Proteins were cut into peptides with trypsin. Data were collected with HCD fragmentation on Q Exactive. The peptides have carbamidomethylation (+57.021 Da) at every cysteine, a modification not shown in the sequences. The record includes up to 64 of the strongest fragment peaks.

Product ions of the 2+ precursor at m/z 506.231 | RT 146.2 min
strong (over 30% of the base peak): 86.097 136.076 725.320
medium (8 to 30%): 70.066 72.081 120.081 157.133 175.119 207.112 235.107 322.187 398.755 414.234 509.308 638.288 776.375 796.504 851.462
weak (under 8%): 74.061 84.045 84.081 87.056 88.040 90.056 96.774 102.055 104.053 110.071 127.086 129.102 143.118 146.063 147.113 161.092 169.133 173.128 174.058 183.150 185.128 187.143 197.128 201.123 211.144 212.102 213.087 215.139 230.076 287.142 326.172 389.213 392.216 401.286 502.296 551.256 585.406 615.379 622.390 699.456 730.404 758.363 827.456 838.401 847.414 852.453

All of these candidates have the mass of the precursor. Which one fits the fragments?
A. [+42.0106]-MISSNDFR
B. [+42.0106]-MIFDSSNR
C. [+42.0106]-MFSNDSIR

Candidate A: [+42.0106]-MISSNDFR. Matches (b and y ions) = 8 for A, 5 for B and 3 for C.

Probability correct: 99%
Peak assignments: 175.119 -> y1+; 322.187 -> y2+; 551.256 -> y4+; 638.288 -> y5+; 725.320 -> y6+; 838.401 -> y7+; 174.058 -> b1+; 287.142 -> b2+; 146.063 -> a1+; 86.097 -> immonium L/I; 87.056 -> immonium N; 88.040 -> immonium D; 104.053 -> immonium M; 120.081 -> immonium F